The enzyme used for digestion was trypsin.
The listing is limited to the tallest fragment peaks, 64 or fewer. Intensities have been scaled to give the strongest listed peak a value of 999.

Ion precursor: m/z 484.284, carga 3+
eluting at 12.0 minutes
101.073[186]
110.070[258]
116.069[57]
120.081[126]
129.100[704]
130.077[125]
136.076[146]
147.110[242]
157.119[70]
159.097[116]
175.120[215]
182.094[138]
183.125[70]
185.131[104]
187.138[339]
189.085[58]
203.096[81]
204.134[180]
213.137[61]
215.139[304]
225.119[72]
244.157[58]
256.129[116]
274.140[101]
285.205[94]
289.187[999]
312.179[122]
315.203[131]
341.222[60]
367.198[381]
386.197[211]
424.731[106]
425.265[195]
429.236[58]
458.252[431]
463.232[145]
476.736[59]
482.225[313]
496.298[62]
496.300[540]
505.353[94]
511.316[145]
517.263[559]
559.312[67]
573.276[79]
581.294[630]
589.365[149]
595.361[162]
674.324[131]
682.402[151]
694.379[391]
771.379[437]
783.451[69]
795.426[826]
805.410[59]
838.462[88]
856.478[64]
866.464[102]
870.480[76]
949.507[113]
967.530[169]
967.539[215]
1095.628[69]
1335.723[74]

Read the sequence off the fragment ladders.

The precursor ion at m/z 484.284 carries charge 3+, so its neutral mass is 1449.830 Da.

The y series is read from the C-terminus and starts from water plus a proton (19.018):
y1 175.120: +156.102 = R
y2 312.179: +137.059 = H
y3 425.265: +113.086 = L/I
y4 496.298: +71.033 = A
y5 595.361: +99.063 = V
y6 682.402: +87.041 = S
y7 783.451: +101.049 = T
y8 870.480: +87.029 = S
y9 967.530: +97.050 = P
y10 1095.628: +128.098 = K
Delta (MH+ - last y): 355.21 = a stretch of undetermined residues

Reading, N- to C-terminus: [355.21]KPSTSVALHR (unresolved stretches are given as masses). Any L could be I.

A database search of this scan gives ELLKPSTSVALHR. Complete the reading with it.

ELL weighs 355.211, for the gap of 355.21.
Peptide mass: 1449.830 Da (calculated).

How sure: 99%
Annotation:
110.070: imm. H
175.120: y1
213.137: y3(2+)
215.139: a2
312.179: y2
425.265: y3
496.298: y4
595.361: y5
682.402: y6
783.451: y7
838.462: b8-H2O
856.478: b8
870.480: y8
967.530: y9
1095.628: y10
Probable second peptide in the scan: TATLVDYGK/2 at m/z 484.26, with y2 204.134, b3 274.140, y3 367.198, y4 482.225, y5 581.294, y6 694.379, y7 795.426, y8 866.464